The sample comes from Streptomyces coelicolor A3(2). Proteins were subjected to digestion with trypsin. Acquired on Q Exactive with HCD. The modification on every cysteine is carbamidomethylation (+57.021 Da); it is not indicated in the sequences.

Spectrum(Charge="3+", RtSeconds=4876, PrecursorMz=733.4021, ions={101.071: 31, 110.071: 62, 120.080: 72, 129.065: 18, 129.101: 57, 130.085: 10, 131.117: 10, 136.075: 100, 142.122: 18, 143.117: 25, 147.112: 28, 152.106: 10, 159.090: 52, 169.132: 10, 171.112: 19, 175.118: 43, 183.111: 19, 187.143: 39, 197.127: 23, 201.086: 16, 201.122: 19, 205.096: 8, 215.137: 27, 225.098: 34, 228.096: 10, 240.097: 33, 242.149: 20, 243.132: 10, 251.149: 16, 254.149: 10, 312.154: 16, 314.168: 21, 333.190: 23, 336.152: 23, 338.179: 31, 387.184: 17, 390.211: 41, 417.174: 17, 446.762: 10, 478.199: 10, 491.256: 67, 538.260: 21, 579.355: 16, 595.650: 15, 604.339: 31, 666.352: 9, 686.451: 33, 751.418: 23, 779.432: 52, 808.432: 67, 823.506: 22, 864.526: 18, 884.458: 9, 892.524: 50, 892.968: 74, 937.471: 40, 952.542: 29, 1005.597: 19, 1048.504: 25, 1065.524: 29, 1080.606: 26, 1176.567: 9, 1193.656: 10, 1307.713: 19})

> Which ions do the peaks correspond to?
y1+ 147.112
y2+ 333.190
y3+ 390.211
y4+ 491.256
y5+ 604.339
y6+ 751.418
y7+ 808.432
y8+ 937.471
y9+ 1065.524
b5+ 579.355
b7+ 779.432
b8+ 892.524
b8++ 446.762
b9+ 1005.597
y1-H2O+ 129.101
y1-NH3+ 130.085
y9-NH3+ 1048.504
y10-NH3+ 1176.567
a8+ 864.526
int IT-CO 187.143
int IT-H2O 197.127
int AE 201.086
int GF 205.096
int IT 215.137
int SH 225.098
int LQ 242.149
int EI 243.132
int HI 251.149
int IAE 314.168
int SHI 338.179
immonium Q 101.071
immonium H 110.071
immonium F 120.080
immonium W 159.090

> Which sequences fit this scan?
IKSHIAEILQQEGFITGWK
Conf.: firm

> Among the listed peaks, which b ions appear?
b5, b7, b8 and b9.

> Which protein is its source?
Small ribosomal subunit protein uS8 (rpsH, P49399), residues 32 to 50.

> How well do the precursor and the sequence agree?
Calculation gives m/z 733.4038, hence an error of -2.3 ppm.